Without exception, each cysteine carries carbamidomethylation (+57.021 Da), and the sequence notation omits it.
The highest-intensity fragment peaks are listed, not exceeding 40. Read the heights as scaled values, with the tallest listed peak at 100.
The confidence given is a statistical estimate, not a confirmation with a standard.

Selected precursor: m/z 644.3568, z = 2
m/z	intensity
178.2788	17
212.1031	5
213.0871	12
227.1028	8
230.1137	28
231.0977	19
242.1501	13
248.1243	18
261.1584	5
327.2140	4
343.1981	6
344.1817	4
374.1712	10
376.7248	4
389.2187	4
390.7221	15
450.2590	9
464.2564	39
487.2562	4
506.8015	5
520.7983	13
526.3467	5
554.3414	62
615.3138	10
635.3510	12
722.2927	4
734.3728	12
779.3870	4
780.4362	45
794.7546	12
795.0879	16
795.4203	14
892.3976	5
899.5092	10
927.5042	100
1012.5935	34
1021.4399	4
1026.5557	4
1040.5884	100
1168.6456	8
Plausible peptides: {"VARVQPEFLQT": "almost certain"}
Mods: none
Theoretical neutral mass: 1286.6983 Da
Precursor error: +0.6 ppm
Share of listed intensity explained: 84%
Backbone bonds with an ion: 6 of 10
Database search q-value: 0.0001
Observed mass: 1286.699 Da
Residues whose order the peaks leave open: V1-R3, V4-Q5, P6-E7
Assignments:
178.2788	17	unassigned
212.1031	5	unassigned
213.0871	12	unassigned
227.1028	8	internal-PE
230.1137	28	y2-H2O
231.0977	19	y2-NH3
242.1501	13	internal-LQ
248.1243	18	y2
261.1584	5	internal-FL
327.2140	4	b3
343.1981	6	y3-H2O
344.1817	4	y3-NH3
374.1712	10	internal-PEF
376.7248	4	unassigned
389.2187	4	internal-FLQ
390.7221	15	b7 2+
450.2590	9	unassigned
464.2564	39	b8 2+
487.2562	4	internal-PEFL
506.8015	5	unassigned
520.7983	13	b9 2+
526.3467	5	a5
554.3414	62	b5
615.3138	10	internal-PEFLQ
635.3510	12	precursor-H2O 2+
722.2927	4	unassigned
734.3728	12	y6
779.3870	4	unassigned
780.4362	45	b7
794.7546	12	unassigned
795.0879	16	unassigned
795.4203	14	unassigned
892.3976	5	unassigned
899.5092	10	a8
927.5042	100	b8
1012.5935	34	a9
1021.4399	4	unassigned
1026.5557	4	unassigned
1040.5884	100	b9
1168.6456	8	b10

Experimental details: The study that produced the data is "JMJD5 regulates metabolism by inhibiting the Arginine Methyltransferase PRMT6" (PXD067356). The study's record names Homo sapiens and Mus musculus. Experimental condition: genotype: JMJD5 wild type. Digestion protease: trypsin. Fragmentation by HCD; spectra measured on Orbitrap Fusion Lumos.